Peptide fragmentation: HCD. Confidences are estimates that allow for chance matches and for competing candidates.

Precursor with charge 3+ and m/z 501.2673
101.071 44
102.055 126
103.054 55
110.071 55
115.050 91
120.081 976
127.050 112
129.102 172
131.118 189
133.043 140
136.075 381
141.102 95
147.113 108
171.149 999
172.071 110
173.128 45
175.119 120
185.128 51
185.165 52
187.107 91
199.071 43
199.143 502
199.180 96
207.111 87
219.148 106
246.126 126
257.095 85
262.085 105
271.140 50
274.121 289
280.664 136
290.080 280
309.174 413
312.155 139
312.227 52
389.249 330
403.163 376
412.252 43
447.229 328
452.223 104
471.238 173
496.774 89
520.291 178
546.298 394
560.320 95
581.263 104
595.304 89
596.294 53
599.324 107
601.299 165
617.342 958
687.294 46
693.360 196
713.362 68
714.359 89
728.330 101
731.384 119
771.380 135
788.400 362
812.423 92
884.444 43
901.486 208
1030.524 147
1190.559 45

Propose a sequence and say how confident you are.
  VVLC(+57.02)ELGNPMKKN (99%)

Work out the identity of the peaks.
y3 = 389.249; y4 = 520.291; y5 = 617.342; y5^2 = 309.174; y6 = 731.384; y7 = 788.400; y8 = 901.486; y9 = 1030.524; y10 = 1190.559; b2 = 199.143; b3 = 312.227; b5 = 601.299; y1-H2O = 115.050; y6-NH3 = 714.359; y7-NH3 = 771.380; a2 = 171.149; int GN = 172.071; int LC(+57.02)-CO = 246.126; int C(+57.02)E-CO = 262.085; int LC(+57.02) = 274.121; int C(+57.02)E = 290.080; int LC(+57.02)E = 403.163; int NPMK = 471.238; imm E = 102.055; imm C(cam) = 133.043

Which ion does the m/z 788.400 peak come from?
The ion y7 gives the peak at m/z 788.400; it corresponds to the last 7 residues (GNPMKKN), charge 1+.

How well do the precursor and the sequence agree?
m/z calculated: 501.2670. Resulting error: +0.5 ppm.

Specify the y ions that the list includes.
y3, y4, y5, y6, y7, y8, y9 and y10.

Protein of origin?
Integrin alpha-IIb (ITGA2B, P08514), residues 715 to 727.